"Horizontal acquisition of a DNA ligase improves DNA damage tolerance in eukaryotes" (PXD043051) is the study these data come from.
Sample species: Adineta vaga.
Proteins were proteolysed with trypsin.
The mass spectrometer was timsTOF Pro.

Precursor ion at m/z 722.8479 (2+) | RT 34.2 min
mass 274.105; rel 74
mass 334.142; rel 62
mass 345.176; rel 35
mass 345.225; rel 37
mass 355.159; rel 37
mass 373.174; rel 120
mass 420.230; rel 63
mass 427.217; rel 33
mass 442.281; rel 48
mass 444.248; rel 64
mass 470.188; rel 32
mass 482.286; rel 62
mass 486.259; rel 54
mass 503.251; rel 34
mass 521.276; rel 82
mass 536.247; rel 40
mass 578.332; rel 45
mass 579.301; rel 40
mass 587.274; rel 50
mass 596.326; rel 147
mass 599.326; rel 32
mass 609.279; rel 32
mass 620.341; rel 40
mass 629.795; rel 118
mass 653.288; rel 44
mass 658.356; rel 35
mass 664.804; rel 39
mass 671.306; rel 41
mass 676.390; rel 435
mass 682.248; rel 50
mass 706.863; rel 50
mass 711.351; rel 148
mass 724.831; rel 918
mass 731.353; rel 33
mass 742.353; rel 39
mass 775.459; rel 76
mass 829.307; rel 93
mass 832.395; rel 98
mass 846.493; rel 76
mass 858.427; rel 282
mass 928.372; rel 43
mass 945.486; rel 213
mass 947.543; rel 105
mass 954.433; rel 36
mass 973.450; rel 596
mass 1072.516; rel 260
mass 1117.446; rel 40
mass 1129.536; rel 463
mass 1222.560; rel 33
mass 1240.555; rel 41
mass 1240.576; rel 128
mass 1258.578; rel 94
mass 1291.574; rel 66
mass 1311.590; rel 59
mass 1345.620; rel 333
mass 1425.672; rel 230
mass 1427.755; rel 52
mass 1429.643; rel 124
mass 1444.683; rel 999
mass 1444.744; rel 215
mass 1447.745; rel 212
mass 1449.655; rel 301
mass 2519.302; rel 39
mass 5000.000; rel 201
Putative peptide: VSEGVDFDNHLGR
Confidence: 99%
Elemental formula: C61H93N19O22
Monoisotopic mass: 1443.6743 Da
Error: +4.8 ppm
Matched intensity: 47%
Cleavages seen: 10 of 12
Residues whose order the peaks leave open: L11-R13
Fragment matches: 274.105 -> int. SEG; 345.176 -> a4; 345.225 -> y3; 355.159 -> b4-H2O; 373.174 -> b4; 482.286 -> y4; 579.301 -> y5-NH3; 587.274 -> b6; 596.326 -> y5; 629.795 -> y11++; 664.804 -> y12-NH3++; 711.351 -> y6; 858.427 -> y7; 973.450 -> y8; 1072.516 -> y9; 1129.536 -> y10; 1240.576 -> y11-H2O; 1258.578 -> y11; 1345.620 -> y12; 1444.683 -> precursor